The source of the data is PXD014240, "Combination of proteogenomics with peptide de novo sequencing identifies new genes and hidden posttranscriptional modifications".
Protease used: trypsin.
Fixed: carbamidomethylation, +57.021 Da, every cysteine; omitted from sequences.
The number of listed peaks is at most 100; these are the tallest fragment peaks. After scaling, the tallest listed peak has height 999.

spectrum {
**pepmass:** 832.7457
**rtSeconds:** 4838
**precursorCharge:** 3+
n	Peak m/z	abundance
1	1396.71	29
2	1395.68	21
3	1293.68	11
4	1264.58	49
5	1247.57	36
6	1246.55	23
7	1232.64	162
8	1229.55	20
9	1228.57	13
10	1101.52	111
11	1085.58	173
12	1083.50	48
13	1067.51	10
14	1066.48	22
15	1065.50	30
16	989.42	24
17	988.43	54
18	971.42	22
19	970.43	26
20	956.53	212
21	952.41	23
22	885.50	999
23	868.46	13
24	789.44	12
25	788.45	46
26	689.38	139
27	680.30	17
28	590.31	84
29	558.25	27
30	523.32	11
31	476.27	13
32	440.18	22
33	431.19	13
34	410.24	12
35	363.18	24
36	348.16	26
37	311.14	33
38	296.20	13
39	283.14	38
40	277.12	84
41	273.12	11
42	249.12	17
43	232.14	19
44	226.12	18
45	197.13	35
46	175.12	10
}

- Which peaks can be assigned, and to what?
  175.12 is y1 +R | 232.14 is y2 +G | 363.18 is y3 +M | 476.27 is y4 +I | 590.31 is y5 +N | 689.38 is y6 +V | 788.45 is y7 +V | 885.50 is y8 +P | 956.53 is y9 +A | 1085.58 is y10 +E | 1232.64 is y11 +F | 988.43 is b11 | 1101.52 is b12 +L | 1264.58 is b13 +Y | 868.46 is y8-17 | 970.43 is b11-18 | 1083.50 is b12-18 | 197.13 is int. PV | 226.12 is int. PQ | 249.12 is int. FE-28 | 273.12 is int. SGQ | 277.12 is int. FE | 283.14 is int. GPQ | 296.20 is int. PVV | 311.14 is int. YF | 348.16 is int. FEA | 410.24 is int. PVVN | 440.18 is int. YFE | 523.32 is int. PVVNI

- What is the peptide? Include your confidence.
  SSTGPQGTSGQLYFEAPVVNIMGR
Chance of being right: 99%

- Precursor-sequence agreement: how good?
  The m/z calculates to 832.7444, so the error is +1.5 ppm.